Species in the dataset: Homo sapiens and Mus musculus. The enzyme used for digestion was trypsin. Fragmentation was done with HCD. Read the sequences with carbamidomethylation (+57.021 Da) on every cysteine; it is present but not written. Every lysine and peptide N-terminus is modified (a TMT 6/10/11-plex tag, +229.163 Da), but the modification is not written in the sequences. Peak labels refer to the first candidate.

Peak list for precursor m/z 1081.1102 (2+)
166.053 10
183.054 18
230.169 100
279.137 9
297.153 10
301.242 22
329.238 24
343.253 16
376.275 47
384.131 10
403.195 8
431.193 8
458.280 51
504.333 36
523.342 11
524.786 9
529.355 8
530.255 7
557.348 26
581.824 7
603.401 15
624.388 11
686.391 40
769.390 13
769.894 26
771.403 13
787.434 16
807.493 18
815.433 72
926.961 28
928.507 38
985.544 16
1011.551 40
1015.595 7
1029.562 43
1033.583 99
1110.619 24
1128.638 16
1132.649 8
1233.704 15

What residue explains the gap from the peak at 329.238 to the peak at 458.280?
The observed gap, 129.042, agrees with the residue mass of glutamate (E), 129.043.

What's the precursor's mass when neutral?
First m/z − 1.00728, then × 2: 2160.206 Da.

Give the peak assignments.
376.275 [y1+ +K]; 504.333 [y2+ +Q]; 603.401 [y3+ +V]; 807.493 [y5+ +GF]; 1033.583 [y7+ +PE]; 1132.649 [y8+ +V]; 1233.704 [y9+ +T]; 329.238 [b1+ +V]; 458.280 [b2+ +E]; 557.348 [b3+ +V]; 686.391 [b4+ +E]; 815.433 [b5+ +E]; 1029.562 [b7+ +IT]; 1128.638 [b8+ +V]; 1011.551 [b7-H2O+]; 1110.619 [b8-H2O+]; 301.242 [a1+]; 529.355 [a3+]; 787.434 [a5+]; 431.193 [int PEGF]; 230.169 [whole tag]

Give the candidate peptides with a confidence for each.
{"VEVEEITVPEGFVQK": "very strong, 99%"}

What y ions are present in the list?
y1, y2, y3, y5, y7, y8 and y9.

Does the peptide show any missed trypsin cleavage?
No.